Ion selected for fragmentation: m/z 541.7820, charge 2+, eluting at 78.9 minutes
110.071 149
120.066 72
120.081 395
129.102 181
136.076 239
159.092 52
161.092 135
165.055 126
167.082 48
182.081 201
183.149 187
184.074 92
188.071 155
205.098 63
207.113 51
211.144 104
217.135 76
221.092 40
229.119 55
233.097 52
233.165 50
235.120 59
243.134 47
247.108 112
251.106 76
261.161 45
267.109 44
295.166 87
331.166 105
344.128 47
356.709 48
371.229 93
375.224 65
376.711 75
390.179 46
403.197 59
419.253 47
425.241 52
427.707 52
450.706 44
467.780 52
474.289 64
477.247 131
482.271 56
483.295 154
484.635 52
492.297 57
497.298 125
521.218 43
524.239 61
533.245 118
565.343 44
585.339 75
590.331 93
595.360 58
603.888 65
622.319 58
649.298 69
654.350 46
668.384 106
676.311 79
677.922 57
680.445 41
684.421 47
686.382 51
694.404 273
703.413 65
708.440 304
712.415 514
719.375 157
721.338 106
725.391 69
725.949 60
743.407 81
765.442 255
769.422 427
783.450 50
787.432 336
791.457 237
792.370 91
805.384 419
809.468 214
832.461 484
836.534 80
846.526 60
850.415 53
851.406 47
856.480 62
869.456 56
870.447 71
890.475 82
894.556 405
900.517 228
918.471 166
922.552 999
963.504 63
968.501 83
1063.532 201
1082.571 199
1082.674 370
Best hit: LPHEILEMT (high)
Mods: none; Monoisotopic mass: 1081.5478 Da; Share of listed intensity explained: 12%; Backbone bonds with an ion: 6 of 8; Protein: Eukaryotic initiation factor 4A-III (EIF4A3, P38919); Protein positions: 221-229; Precursor neutral mass: 1081.549 Da; Order not fixed by the main ion series: L1-P2, H3-E4
Explained peaks: 120.066: y1 +T, 251.106: y2 +M, 211.144: b2 +LP, 477.247: b4 +HE, 590.331: b5 +I, 703.413: b6 +L, 832.461: b7 +E, 963.504: b8 +M, 233.097: y2-H2O, 427.707: y7-H2O++, 183.149: a2, 110.071: imm(H)
Likely also present: QYASLMHSF/2 at m/z 542.25, with 390.179: y3, 521.218: y4, 721.338: y6, 792.370: y7

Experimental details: The sample material stems from Homo sapiens. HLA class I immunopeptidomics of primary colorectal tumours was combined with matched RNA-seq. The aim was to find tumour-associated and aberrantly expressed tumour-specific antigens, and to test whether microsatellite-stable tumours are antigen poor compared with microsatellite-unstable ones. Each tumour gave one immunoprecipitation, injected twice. Recorded for this sample: material: primary tumor tissue (colon); clinical group: colorectal adenocarcinoma; extract: HLA class I peptides (W6/32 immunoprecipitation). Digestion: none; peptides measured without protease treatment. Run on Orbitrap Ascend.